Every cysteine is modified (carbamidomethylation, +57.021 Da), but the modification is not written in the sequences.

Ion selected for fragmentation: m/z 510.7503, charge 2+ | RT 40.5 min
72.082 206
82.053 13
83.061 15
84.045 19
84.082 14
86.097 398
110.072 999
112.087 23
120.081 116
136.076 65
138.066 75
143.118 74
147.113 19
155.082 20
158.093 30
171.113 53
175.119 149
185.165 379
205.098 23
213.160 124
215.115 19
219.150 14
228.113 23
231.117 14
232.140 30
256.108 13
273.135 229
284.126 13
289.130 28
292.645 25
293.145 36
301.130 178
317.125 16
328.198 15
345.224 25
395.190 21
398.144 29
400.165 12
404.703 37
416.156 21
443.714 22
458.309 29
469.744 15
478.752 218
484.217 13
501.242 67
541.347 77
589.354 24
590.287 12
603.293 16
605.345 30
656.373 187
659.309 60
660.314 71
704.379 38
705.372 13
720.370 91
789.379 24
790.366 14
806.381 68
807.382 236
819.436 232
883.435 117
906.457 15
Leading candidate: HYDM[Oxidation]LLGR [very strong, 99%]
Mods: oxidation on M4
Share of listed intensity explained: 63%
Cleavages seen: 7 of 7
Species: Paracoccus denitrificans
Stretches of unproven order: none
Identified fragments:
175.12,y1
232.14,y2
345.22,y3
458.31,y4
605.35,y5
720.37,y6
883.44,y7
301.13,b2
416.16,b3
158.09,y1-NH3
215.12,y2-NH3
328.20,y3-NH3
541.35,y5-CH4SO
656.37,y6-CH4SO
819.44,y7-CH4SO
398.14,b3-H2O
273.14,a2
478.75,parent-CH4SO++
143.12,int. LG-CO
171.11,int. LG
86.10,imm. L/I
110.07,imm. H
112.09,imm. R-NH3
136.08,imm. Y

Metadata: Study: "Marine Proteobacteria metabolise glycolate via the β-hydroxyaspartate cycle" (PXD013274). The sample material stems from Paracoccus denitrificans PD1222. Recorded for this sample: strain: PD1222; material: cells; time: mid-exponential phase; extract: SDS lysate, tryptic peptides (SP3). The proteins had been digested by trypsin. MS used: Q Exactive.